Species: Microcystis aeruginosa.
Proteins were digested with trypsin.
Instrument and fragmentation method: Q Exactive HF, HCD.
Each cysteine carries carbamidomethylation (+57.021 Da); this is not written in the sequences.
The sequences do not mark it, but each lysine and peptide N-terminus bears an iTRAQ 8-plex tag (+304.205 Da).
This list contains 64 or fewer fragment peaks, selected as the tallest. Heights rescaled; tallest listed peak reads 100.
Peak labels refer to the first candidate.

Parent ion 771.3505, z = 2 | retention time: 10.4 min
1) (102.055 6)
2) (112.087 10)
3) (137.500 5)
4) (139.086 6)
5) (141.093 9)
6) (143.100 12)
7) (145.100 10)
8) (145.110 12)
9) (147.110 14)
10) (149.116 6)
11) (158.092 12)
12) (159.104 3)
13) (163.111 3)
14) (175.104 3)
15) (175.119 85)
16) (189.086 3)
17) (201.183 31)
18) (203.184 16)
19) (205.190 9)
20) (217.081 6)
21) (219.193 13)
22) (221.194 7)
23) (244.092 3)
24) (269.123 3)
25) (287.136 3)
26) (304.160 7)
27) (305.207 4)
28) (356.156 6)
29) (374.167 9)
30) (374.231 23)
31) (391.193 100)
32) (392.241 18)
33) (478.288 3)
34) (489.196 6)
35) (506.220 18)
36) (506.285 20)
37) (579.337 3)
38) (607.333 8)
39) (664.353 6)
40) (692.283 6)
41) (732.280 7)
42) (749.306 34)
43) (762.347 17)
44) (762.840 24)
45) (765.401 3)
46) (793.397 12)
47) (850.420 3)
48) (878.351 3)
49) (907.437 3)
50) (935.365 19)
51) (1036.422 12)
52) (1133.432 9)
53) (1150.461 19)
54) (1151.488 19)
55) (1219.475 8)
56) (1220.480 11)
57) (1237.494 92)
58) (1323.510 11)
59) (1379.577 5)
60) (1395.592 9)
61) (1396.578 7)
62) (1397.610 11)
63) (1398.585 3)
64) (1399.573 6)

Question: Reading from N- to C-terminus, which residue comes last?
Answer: R, that is, arginine.

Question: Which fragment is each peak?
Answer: 175.119 is y1 +R, 304.160 is y2 +E, 391.193 is y3 +S, 506.220 is y4 +D, 692.283 is y6 +GE, 749.306 is y7 +G, 878.351 is y8 +E, 935.365 is y9 +G, 1036.422 is y10 +T, 1150.461 is y11 +N, 392.241 is b1 +S, 506.285 is b2 +N, 607.333 is b3 +T, 664.353 is b4 +G, 793.397 is b5 +E, 850.420 is b6 +G, 907.437 is b7 +G, 158.092 is y1-NH3, 287.136 is y2-NH3, 374.167 is y3-NH3, 489.196 is y4-NH3, 732.280 is y7-NH3, 1133.432 is y11-NH3, 478.288 is a2, 579.337 is a3, 765.401 is a5, 762.347 is p-H2O(2+), 762.840 is p-NH3(2+), 189.086 is internal-SE-CO, 217.081 is internal-SE, 244.092 is internal-GEG, 102.055 is immonium E, 112.087 is immonium R-NH3

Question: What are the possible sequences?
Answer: SNTGEGGEDSER
Estimated probability: 0.99